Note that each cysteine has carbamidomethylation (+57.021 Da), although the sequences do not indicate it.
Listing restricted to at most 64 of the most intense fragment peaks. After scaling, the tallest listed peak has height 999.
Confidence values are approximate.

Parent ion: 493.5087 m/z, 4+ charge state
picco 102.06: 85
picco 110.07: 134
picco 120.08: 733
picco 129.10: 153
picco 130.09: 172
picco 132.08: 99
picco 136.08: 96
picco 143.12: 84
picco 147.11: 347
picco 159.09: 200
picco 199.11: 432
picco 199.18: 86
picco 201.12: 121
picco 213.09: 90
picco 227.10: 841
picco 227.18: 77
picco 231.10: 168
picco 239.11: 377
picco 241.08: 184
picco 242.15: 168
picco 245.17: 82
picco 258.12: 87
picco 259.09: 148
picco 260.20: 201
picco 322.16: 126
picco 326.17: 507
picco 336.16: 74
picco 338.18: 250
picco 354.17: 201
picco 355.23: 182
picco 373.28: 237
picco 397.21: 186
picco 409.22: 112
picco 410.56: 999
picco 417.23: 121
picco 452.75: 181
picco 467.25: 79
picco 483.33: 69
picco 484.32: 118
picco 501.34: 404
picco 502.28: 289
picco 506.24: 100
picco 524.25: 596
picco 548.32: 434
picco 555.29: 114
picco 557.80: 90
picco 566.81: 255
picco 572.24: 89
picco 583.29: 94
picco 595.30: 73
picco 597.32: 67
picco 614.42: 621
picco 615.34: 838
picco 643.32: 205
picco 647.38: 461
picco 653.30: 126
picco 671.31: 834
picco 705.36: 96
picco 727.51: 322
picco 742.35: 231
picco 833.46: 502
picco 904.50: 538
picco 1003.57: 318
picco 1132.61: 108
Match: THVADFAPEVAWVTRSGK, probability 99%
Modified residues: none
Formula: C89H135N25O26
Mass error: +2.4 ppm
Matched intensity: 74%
Source protein: Bifunctional glutamate/proline--tRNA ligase (EPRS1, P07814)
Location: 1092-1109
Measured neutral mass: 1970.006 Da
Order taken from the database: T1-H2, T14-G17
Peak annotations: 102.06 = immonium E | 110.07 = immonium H | 120.08 = immonium F | 129.10 = y1-H2O | 130.09 = y1-NH3 | 147.11 = y1 | 159.09 = immonium W | 199.11 = int(PE-CO) | 201.12 = int(VT) | 227.10 = int(PE) | 239.11 = b2 | 258.12 = int(AW) | 326.17 = int(PEV) | 336.16 = b6^2+ | 338.18 = b3 | 397.21 = int(APEV) | 409.22 = b4 | 410.56 = y11^3+ | 417.23 = y7^2+ | 452.75 = y8^2+ | 502.28 = y9^2+ | 506.24 = b5-H2O | 524.25 = b5 | 548.32 = y5 | 557.80 = y10-H2O^2+ | 566.81 = y10^2+ | 583.29 = int(PEVAW) | 615.34 = y11^2+ | 643.32 = a6 | 647.38 = y6 | 653.30 = b6-H2O | 671.31 = b6 | 742.35 = b7 | 833.46 = y7 | 904.50 = y8 | 1003.57 = y9 | 1132.61 = y10

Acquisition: The sample derives from Homo sapiens. Recorded for this sample: method: Q Exactive, LC-MS/MS. Cleavage enzyme: trypsin. Fragmented using HCD.